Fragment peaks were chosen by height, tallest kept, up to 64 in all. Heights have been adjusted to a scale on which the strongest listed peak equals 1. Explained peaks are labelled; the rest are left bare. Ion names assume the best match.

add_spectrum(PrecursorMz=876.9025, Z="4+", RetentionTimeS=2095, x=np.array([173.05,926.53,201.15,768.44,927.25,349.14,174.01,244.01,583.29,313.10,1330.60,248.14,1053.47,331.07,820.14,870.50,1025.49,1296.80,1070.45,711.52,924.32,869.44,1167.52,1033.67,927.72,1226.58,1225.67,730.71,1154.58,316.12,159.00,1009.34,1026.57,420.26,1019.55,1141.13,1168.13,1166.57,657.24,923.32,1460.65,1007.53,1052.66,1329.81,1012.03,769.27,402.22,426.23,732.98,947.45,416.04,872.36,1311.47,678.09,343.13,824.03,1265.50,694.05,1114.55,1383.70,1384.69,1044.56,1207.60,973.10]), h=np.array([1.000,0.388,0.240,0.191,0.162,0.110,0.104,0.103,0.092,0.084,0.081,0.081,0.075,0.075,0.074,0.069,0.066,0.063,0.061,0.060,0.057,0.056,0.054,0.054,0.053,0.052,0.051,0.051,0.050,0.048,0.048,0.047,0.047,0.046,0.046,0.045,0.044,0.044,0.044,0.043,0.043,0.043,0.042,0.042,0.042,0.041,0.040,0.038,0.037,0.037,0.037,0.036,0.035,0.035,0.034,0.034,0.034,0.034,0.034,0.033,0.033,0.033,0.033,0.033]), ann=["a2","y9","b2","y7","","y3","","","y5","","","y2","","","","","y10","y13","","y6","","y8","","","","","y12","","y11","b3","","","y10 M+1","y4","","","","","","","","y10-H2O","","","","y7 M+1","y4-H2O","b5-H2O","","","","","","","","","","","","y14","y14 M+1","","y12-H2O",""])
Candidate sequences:
  SLDGASVNENHEIYMKDSMSAAEVGTGQYATTK (prob. 99%)
Molecular formula: C146H230N40O56S2 | Calculated mass: 3503.5821 Da | Precursor error: -0.3 ppm | Intensity explained: 57% | Backbone bonds with an ion: 15 of 32 | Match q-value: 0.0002 | Observed mass: 3503.581 Da | Residues the ladder does not order: S1-L2, G4-M19, T32-K33

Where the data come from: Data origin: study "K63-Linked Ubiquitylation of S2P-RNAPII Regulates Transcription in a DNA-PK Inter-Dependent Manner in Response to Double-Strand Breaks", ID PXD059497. The biological source of the sample is Homo sapiens. Experimental condition: strain: U2OS; material: cell lysate immunoprecipitate; treatment: neocarzinostatin; time: 2 h; antibody: S2P-RNAPII; extract: immunoprecipitation, on-bead digestion. Proteolysis: trypsin. Instrument = Orbitrap Fusion Lumos; fragmentation = HCD. Fragment masses are of low resolution, good to about 0.5 m/z.